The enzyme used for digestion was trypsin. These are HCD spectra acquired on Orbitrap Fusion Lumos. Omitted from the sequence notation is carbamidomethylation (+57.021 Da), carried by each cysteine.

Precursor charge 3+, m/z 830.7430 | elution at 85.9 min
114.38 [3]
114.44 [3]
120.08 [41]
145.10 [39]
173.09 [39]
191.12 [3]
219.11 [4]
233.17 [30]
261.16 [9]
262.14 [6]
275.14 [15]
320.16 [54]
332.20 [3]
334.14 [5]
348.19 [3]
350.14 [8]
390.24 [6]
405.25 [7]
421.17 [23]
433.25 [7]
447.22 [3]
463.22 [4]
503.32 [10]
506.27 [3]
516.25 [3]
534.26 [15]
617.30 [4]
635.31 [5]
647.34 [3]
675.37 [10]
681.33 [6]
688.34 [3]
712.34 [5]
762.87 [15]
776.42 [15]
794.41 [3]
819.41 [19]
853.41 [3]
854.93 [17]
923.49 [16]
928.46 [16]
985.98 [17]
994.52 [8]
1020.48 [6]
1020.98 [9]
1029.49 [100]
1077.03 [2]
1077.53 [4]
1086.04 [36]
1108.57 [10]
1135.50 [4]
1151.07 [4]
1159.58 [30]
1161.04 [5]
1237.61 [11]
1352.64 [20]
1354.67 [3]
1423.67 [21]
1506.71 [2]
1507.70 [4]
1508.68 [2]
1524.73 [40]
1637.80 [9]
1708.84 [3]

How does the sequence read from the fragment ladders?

Precursor at m/z 830.7430 and 3+, hence neutral mass 2489.207 Da.

y series, read from the C-terminus, beginning at water plus a proton (19.018):
y2 262.14: +243.12 = a gap that could be D + K, or R + S
y3 390.24: +128.10 = K
y4 503.32: +113.08 = L/I
y6 675.37: +172.05 = a gap that could be D + G
y7 776.42: +101.05 = T
y8 923.49: +147.07 = F
y9 994.52: +71.03 = A
y10 1108.57: +114.05 = N
y11 1237.61: +129.04 = E
y12 1352.64: +115.03 = D
y13 1423.67: +71.03 = A
y14 1524.73: +101.06 = T
y15 1637.80: +113.07 = L/I
y16 1708.84: +71.04 = A
Final y -> MH+: 781.37 = a gap, left open

b series, reading in from the N-terminus, initial value a proton (1.007):
b2 173.09: +172.08 = a gap that could be A + T
b3 320.16: +147.07 = F
b4 433.25: +113.09 = L/I
b6 635.31: +202.06 = a gap that could be A + M, or D + S
b8 853.41: +218.10 = a gap that could be A + F

Joining the ladders at b 635.31 and y 1708.84: 147.07 = F

Sequence with mass gaps: <gap 172.08>FL<gap 202.06>FALTADENAFT<gap 172.05>LK<gap 243.12>. Each L may be isoleucine.

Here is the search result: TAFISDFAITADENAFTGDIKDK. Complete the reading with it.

172.08 Da is TA, whose residues add up to 172.085.
202.06 Da is SD, whose residues add up to 202.059.
172.05 Da is GD, whose residues add up to 172.048.
243.12 Da is DK, whose residues add up to 243.122.
Calculated mass 2489.196 Da; observed 2489.207 Da.

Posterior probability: 99%
Peaks accounted for: 1029.49 -> y19++, 320.16 -> b3, 120.08 -> immonium F, 1524.73 -> y14, 145.10 -> a2, 173.09 -> b2, 1086.04 -> y20++, 233.17 -> internal-FI-CO, 1159.58 -> y21++, 421.17 -> internal-SDFA, 1423.67 -> y13, 1352.64 -> y12, 819.41 -> y15++, 854.93 -> y16++, 985.98 -> y18++, 923.49 -> y8, 928.46 -> y17++, 776.42 -> y7, 762.87 -> y14++, 1237.61 -> y11, 1108.57 -> y10, 675.37 -> y6, 503.32 -> y4, 1020.98 -> y19-NH3++, 261.16 -> internal-FI, 1637.80 -> y15, 350.14 -> internal-SDF, 994.52 -> y9, 405.25 -> a4, 433.25 -> b4, 262.14 -> y2, 390.24 -> y3, 1020.48 -> y19-H2O++, 635.31 -> b6, 334.14 -> internal-DFA, 712.34 -> y13++, 1507.70 -> y14-NH3, 463.22 -> internal-FISD, 219.11 -> internal-AF, 617.30 -> b6-H2O, 1077.53 -> y20-H2O++ isotope, 1708.84 -> y16, 191.12 -> internal-AF-CO, 348.19 -> internal-FIS, 332.20 -> internal-AFI, 853.41 -> b8, 447.22 -> internal-DFAI, 1077.03 -> y20-H2O++, 1506.71 -> y14-H2O